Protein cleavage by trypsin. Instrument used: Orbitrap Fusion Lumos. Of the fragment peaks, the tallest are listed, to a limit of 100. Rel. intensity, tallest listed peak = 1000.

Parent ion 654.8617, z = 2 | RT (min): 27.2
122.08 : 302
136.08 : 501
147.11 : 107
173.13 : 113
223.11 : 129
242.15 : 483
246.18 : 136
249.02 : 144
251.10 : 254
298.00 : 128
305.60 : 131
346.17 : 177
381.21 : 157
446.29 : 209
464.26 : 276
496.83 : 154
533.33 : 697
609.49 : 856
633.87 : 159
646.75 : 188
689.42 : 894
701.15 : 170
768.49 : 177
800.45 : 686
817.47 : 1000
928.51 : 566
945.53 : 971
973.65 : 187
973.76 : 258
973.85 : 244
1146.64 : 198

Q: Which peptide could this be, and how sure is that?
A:
1. YSIQQGVSSLVK | confident, 99%

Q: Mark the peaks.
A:
| m/z | ion |
|---|---|
| 817.47 | y8 |
| 945.53 | y9 |
| 689.42 | y7 |
| 533.33 | y5 |
| 800.45 | y8-NH3 |
| 928.51 | y9-NH3 |
| 136.08 | imm Y |
| 242.15 | internal IQ |
| 464.26 | y9-H2O^2 |
| 251.10 | b2 |
| 446.29 | y4 |
| 346.17 | b3-H2O |
| 246.18 | y2 |
| 223.11 | a2 |
| 147.11 | y1 |